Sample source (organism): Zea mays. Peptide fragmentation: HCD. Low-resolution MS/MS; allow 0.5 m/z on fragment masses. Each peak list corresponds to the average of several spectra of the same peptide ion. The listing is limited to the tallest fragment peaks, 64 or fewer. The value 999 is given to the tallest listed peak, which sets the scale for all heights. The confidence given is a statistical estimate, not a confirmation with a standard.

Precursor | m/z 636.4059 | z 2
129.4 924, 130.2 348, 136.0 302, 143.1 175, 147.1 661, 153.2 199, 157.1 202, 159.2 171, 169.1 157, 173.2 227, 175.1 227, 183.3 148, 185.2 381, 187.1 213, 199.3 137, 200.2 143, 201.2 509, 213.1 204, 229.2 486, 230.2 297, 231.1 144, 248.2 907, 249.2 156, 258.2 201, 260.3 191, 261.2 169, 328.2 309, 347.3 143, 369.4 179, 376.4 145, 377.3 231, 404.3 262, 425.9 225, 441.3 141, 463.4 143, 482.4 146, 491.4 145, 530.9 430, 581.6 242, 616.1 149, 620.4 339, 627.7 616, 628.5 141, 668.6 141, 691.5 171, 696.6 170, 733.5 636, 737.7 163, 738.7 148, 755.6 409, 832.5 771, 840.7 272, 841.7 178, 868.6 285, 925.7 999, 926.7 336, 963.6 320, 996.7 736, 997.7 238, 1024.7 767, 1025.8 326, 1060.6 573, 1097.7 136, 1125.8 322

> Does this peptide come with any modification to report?
No.

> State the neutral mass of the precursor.
Using (m/z − 1.00728) × 2, the mass is 1270.797 Da.

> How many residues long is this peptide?
12 residues long.

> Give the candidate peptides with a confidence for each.
RLVLVSSIGVTK, 0.99

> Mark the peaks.
- 147.1: y1
- 248.2: y2
- 347.3: y3
- 369.4: b3
- 404.3: y4
- 463.4: b9++
- 482.4: b4
- 581.6: b5
- 627.7: precursor-H2O++
- 668.6: b6
- 691.5: y7
- 755.6: b7
- 868.6: b8
- 925.7: b9
- 926.7: b9 isotope
- 1024.7: b10
- 1025.8: b10 isotope
- 1097.7: y11-H2O or a11
- 1125.8: b11

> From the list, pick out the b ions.
b3, b4, b5, b6, b7, b8, b9, b10 and b11.

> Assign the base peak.
Peak m/z 925.7 -> b9: the first 9 residues (RLVLVSSIG), charge 1+.

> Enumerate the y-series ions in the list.
y1, y2, y3, y4 and y7.

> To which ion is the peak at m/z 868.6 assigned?
That's b8 at m/z 868.6, in other words the first 8 residues (RLVLVSSI), charge 1+.